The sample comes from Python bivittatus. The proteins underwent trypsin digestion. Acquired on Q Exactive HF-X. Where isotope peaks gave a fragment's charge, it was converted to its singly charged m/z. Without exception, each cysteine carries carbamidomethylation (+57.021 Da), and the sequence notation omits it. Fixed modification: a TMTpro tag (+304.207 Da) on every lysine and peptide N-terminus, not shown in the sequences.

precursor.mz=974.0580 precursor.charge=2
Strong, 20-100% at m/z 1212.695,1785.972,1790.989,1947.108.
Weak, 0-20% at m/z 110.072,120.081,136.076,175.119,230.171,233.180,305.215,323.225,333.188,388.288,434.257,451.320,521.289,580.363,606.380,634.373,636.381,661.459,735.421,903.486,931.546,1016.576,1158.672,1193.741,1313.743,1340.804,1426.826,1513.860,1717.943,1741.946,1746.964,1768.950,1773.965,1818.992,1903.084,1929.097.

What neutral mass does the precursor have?
1946.101 Da, found by subtracting 1.00728 from the m/z and multiplying the difference by 2.

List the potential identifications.
ESLTPVLNLLTESAR [99%]

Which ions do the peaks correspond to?
| m/z | ion |
|---|---|
| 175.119 | y1 |
| 333.188 | y3 |
| 903.486 | y8 |
| 1016.576 | y9 |
| 1212.695 | y11 |
| 1313.743 | y12 |
| 1426.826 | y13 |
| 1513.860 | y14 |
| 434.257 | b1 |
| 521.289 | b2 |
| 634.373 | b3 |
| 735.421 | b4 |
| 931.546 | b6 |
| 1158.672 | b8 |
| 606.380 | a3 |
| 1947.108 | parent |
| 305.215 | tag ion |

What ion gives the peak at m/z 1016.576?
m/z 1016.576 is y9: the last 9 residues (LNLLTESAR), charge 1+.

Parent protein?
Synembryn (RIC8A, A0A9F5MRS4), residues 337 to 351.

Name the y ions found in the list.
y1, y3, y8, y9, y11, y12, y13 and y14.